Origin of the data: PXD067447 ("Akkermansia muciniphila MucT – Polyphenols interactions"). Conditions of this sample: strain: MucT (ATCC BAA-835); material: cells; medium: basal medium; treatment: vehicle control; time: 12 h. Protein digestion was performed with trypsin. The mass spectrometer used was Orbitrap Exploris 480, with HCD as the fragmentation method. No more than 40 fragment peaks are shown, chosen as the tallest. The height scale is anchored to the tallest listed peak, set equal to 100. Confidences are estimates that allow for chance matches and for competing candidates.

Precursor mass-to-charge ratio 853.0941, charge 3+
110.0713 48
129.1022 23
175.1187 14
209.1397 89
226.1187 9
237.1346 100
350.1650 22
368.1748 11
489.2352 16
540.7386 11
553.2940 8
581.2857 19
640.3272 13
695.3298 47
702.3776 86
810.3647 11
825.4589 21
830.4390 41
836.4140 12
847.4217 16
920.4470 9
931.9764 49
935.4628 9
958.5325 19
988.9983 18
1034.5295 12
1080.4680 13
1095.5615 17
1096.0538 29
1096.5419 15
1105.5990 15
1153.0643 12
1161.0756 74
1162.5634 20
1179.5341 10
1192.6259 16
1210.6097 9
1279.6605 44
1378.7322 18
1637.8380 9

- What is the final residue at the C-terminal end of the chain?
  Arginine (R).

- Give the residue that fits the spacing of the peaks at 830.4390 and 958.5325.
  The residue matching the gap of 128.0935 is lysine (K), residue mass 128.0950.

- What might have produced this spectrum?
  HVMGGVNPQGCVVSSFKQPSTLER
Certainty: 0.99

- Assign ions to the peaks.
  * 175.1187 = y1
* 702.3776 = y6
* 830.4390 = y7
* 958.5325 = y8
* 1105.5990 = y9
* 1192.6259 = y10
* 1279.6605 = y11
* 640.3272 = y11++
* 1378.7322 = y12
* 1637.8380 = y15
* 931.9764 = y17++
* 988.9983 = y18++
* 1095.5615 = y21++
* 1161.0756 = y22++
* 1210.6097 = y23++
* 237.1346 = b2
* 368.1748 = b3
* 581.2857 = b6
* 695.3298 = b7
* 920.4470 = b9
* 489.2352 = b10++
* 1080.4680 = b11
* 540.7386 = b11++
* 1179.5341 = b12
* 350.1650 = b3-H2O
* 209.1397 = a2
* 553.2940 = a6
* 847.4217 = p-NH3+++
* 226.1187 = int PQ
* 110.0713 = imm H
* 1096.0538 = y21++ 13C

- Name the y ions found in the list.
  y1, y6, y7, y8, y9, y10, y11, y12, y15, y17, y18, y21, y22 and y23.

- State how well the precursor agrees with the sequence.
  With a calculated m/z of 853.0932, the error comes to +1.1 ppm.